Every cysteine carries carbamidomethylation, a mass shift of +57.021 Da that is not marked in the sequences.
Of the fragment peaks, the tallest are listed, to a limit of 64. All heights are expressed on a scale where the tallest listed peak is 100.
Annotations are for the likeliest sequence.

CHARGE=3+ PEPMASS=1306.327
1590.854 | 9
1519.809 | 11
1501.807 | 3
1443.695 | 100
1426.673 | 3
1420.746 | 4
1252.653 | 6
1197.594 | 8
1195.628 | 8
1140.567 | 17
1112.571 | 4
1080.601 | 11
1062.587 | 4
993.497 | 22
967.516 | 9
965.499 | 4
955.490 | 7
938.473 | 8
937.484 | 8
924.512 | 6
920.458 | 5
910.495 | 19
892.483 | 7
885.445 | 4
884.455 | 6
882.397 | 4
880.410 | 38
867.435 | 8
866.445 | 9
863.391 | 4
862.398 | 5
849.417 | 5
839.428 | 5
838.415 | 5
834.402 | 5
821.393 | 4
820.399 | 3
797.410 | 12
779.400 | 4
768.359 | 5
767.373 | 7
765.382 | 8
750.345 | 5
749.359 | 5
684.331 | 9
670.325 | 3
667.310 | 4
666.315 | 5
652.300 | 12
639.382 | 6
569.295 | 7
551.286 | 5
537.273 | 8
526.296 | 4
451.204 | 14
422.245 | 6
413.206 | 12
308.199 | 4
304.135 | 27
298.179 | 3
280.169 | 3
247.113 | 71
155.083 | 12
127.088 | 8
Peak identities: 127.088 [int(GP-28)], 155.083 [int(GP)], 247.113 [y2], 280.169 [int(PTV-18)], 298.179 [int(PTV)], 304.135 [y3], 308.199 [int(PPL)], 413.206 [int(PTVD)], 422.245 [int(PPLN)], 451.204 [y4], 537.273 [int(PPLND)], 551.286 [b6-18], 569.295 [b6], 652.300 [int(PPLNDD)], 666.315 [b7-18], 684.331 [b7], 779.400 [b8-18], 797.410 [b8], 892.483 [b9-18], 910.495 [b9], 967.516 [b10], 1062.587 [b11-18], 1080.601 [b11], 1195.628 [b12], 1252.653 [b13], 1420.746 [b15], 1426.673 [y13-17], 1443.695 [y13], 1501.807 [b16-18], 1519.809 [b16], 1590.854 [b17]
Sequences that fit:
  AAEPTVDLLGLDGPAVAPVTNGNTTVPPLNDDLDIFGPM, probability 90%
Modified residues: none | Molecular formula: C173H274N42O59S | Calculated mass: 3915.9452 Da | Explained intensity: 63% | Measured neutral mass: 3915.959 Da | Order taken from the database: A1-V6, P14-A15, P18-V26, P27-I35, P38-M39

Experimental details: Source species: Homo sapiens. Fragmentation mode: HCD.